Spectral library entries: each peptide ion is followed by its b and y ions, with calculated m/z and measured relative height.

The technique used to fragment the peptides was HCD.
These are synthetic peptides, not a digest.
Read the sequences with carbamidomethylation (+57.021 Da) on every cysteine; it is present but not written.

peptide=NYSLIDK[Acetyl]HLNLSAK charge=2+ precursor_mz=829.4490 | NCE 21
147.113[7] (y1)
218.150[12] (y2)
278.114[48] (b2)
305.182[23] (y3)
365.146[9] (b3)
418.266[9] (y4)
478.230[25] (b4)
532.309[25] (y5)
591.314[10] (b5)
645.393[14] (y6)
647.380[23] (y11²⁺)
690.896[100] (y12²⁺)
706.341[11] (b6)
772.428[10] (y13²⁺)
782.452[36] (y7)
952.557[44] (y8)
1013.505[11] (b8)
1067.584[85] (y9)
1126.589[12] (b9)
1180.668[47] (y10)
1240.632[10] (b10)
1293.753[12] (y11)
1353.716[25] (b11)
1380.785[35] (y12)

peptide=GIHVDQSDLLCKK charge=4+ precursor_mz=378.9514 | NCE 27
147.113[35] (y1)
154.589[2] (b3²⁺)
171.113[3] (b2)
218.123[2] (y3²⁺)
261.637[12] (b5²⁺)
274.665[21] (y4²⁺)
275.208[21] (y2)
308.172[62] (b3)
331.207[76] (y5²⁺)
369.182[10] (b7²⁺)
388.720[52] (y6²⁺)
407.240[23] (b4)
432.236[91] (y7²⁺)
435.238[100] (y3)
448.231[15] (y11³⁺)
485.926[3] (y12³⁺)
496.266[14] (y8²⁺)
522.267[40] (b5)
548.323[97] (y4)
553.779[16] (y9²⁺)
661.407[31] (y5)
776.433[14] (y6)
852.385[4] (b8)

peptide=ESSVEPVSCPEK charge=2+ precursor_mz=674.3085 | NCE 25
217.082[3] (b2)
304.114[5] (b3)
373.208[6] (y3)
403.182[5] (b4)
408.700[8] (y7²⁺)
473.221[2] (y8²⁺)
532.225[8] (b5)
533.239[5] (y4)
566.271[1] (y10²⁺)
620.271[10] (y5)
719.339[3] (y6)
816.392[100] (y7)
945.435[35] (y8)
1044.503[6] (y9)
1131.535[8] (y10)

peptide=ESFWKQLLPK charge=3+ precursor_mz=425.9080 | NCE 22
147.113[12] (y1)
179.128[3] (y3²⁺)
217.082[6] (b2)
235.670[2] (y4²⁺)
244.166[90] (y2)
299.700[5] (y5²⁺)
357.250[45] (y3)
363.747[82] (y6²⁺)
456.787[100] (y7²⁺)
470.334[35] (y4)
530.321[44] (y8²⁺)
573.837[13] (y9²⁺)
598.392[16] (y5)
726.487[8] (y6)

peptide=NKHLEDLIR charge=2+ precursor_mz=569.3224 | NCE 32
175.119[18] (y1)
243.145[25] (b2)
288.203[2] (y2)
380.204[8] (b3)
401.287[21] (y3)
448.253[100] (y7²⁺)
493.288[5] (b4)
512.301[14] (y8²⁺)
516.314[9] (y4)
622.331[2] (b5)
645.357[33] (y5)
737.358[5] (b6)
758.441[68] (y6)
850.442[2] (b7)
895.500[91] (y7)
963.526[3] (b8)

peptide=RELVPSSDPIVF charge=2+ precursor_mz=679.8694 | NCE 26
166.086[11] (y1)
265.155[30] (y2)
442.727[8] (b8²⁺)
475.292[8] (y4)
491.254[100] (b9²⁺)
498.303[37] (b4)
547.796[24] (b10²⁺)
597.330[23] (b11²⁺)
682.388[2] (b6)
769.420[3] (b7)
861.435[14] (y8)
884.447[49] (b8)
981.500[6] (b9)
1094.584[78] (b10)
1193.652[7] (b11)

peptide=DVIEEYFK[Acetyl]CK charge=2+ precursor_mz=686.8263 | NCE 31
147.113[5] (y1)
215.103[72] (b2)
307.143[36] (y2)
328.187[20] (b3)
394.194[2] (y5²⁺)
457.229[7] (b4)
477.249[41] (y3)
523.237[2] (y7²⁺)
579.779[4] (y8²⁺)
586.272[6] (b5)
624.317[42] (y4)
749.335[2] (b6)
787.381[54] (y5)
916.423[70] (y6)
1045.466[100] (y7)
1158.550[39] (y8)

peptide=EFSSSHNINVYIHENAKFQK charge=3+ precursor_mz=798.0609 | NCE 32
147.113[37] (y1)
275.171[29] (y2)
277.118[26] (b2)
422.240[46] (y3)
501.262[71] (y8²⁺)
508.725[18] (b9²⁺)
557.804[22] (y9²⁺)
639.336[30] (y10²⁺)
735.415[38] (y6)
745.891[26] (y12²⁺)
859.455[21] (y14²⁺)
864.457[76] (y7)
902.400[15] (b8)
921.924[18] (b16²⁺)
927.984[30] (y15²⁺)
971.500[20] (y16²⁺)
985.971[24] (b17²⁺)
1001.516[100] (y8)
1016.443[35] (b9)
1058.532[38] (y18²⁺)
1114.600[41] (y9)
1115.512[81] (b10)
1277.664[23] (y10)
1391.659[31] (b12)

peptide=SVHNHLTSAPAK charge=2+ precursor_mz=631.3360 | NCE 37
147.113[51] (y1)
187.108[9] (b2)
218.150[21] (y2)
315.203[100] (y3)
324.167[31] (b3)
344.680[8] (b6²⁺)
386.240[13] (y4)
395.204[8] (b7²⁺)
438.210[17] (b4)
438.720[10] (b8²⁺)
473.272[11] (y5)
538.286[20] (y10²⁺)
574.320[10] (y6)
687.404[10] (y7)
688.353[18] (b6)
789.400[8] (b7)
824.462[19] (y8)
876.432[5] (b8)
938.505[18] (y9)
947.469[10] (b9)
1075.564[5] (y10)